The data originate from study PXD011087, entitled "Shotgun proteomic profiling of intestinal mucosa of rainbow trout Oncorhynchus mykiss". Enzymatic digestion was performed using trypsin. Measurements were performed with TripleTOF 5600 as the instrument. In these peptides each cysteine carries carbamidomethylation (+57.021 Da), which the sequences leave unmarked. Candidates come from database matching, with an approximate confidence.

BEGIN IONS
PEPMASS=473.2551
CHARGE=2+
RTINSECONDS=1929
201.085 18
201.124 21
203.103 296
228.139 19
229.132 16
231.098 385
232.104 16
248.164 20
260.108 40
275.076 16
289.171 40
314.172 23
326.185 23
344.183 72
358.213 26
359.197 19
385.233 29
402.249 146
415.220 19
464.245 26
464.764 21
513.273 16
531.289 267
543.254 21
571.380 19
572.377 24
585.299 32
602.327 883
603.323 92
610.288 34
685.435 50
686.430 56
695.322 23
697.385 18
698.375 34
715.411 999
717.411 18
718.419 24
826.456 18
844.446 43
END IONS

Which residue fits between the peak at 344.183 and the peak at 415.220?
A residue mass of 71.037, that of alanine (A), matches the observed gap of 71.037.

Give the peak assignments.
ion	m/z
a(2)	203.10
b(2)	231.10
b(2) iso1	232.10
internal EIA	314.17
b(3)	344.18
y(6)²⁺	358.21
y(3)	402.25
b(4)	415.22
prec-H2O²⁺	464.25
y(4)-H2O	513.27
y(4)	531.29
y(5)-NH3	585.30
y(5)	602.33
y(6)	715.41
y(7)	844.45

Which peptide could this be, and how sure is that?
TEIAELNR
Confidence: very strong
Other possibilities: none

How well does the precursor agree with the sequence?
Theoretical m/z 473.2536; mass error +3.1 ppm.

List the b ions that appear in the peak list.
b2, b3 and b4.

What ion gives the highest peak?
m/z 715.411 = y(6); the last 6 residues (IAELNR), charge 1+.

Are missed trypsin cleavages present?
Missed sites: 0.